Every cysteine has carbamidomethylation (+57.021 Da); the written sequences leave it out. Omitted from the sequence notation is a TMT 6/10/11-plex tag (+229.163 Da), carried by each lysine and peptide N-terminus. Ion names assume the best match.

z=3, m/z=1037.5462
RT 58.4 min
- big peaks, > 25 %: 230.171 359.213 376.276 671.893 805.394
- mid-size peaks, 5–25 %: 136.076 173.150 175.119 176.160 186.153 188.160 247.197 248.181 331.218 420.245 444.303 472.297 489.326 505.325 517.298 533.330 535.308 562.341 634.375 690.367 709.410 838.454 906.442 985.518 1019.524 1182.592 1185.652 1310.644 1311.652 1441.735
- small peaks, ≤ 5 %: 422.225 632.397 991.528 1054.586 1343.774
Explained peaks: 136.076 -> imm Y, 230.171 -> cleaved tag, 331.218 -> a1, 359.213 -> b1, 376.276 -> y1, 444.303 -> a2, 472.297 -> b2, 562.341 -> y3, 634.375 -> int. KFE, 671.893 -> y7++, 690.367 -> b3, 709.410 -> y4, 805.394 -> b4, 838.454 -> y5, 906.442 -> b5, 985.518 -> y6, 991.528 -> a6, 1019.524 -> b6, 1182.592 -> b7, 1310.644 -> b8, 1311.652 -> y17-NH3++
Hits: {"ELW(diox)DTLYQLETDKFEFGEK": 0.90}
Calculated mass: 3109.6104 Da
Share of listed intensity explained: 75%
Bond coverage: 14 of 18
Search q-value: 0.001
From protein: Troponin T, fast skeletal muscle (Tnnt3, Q9QZ47)
Protein's organism: Mus musculus
Stretches of unproven order: L9-D12, G17-E18

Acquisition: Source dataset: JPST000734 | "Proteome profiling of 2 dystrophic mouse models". Origin (species): Mus musculus. Sample conditions: strain: C57BL/6 background; material: tibialis anterior muscle; health: mixed: healthy and Duchenne muscular dystrophy models; time: 80 weeks of age; multiplexed genotypes: wild type, mdx, mdx52 (3 mice each); fraction: IEF fraction 56. Proteins were proteolysed with trypsin. Instrument: Q Exactive (fragmentation by HCD).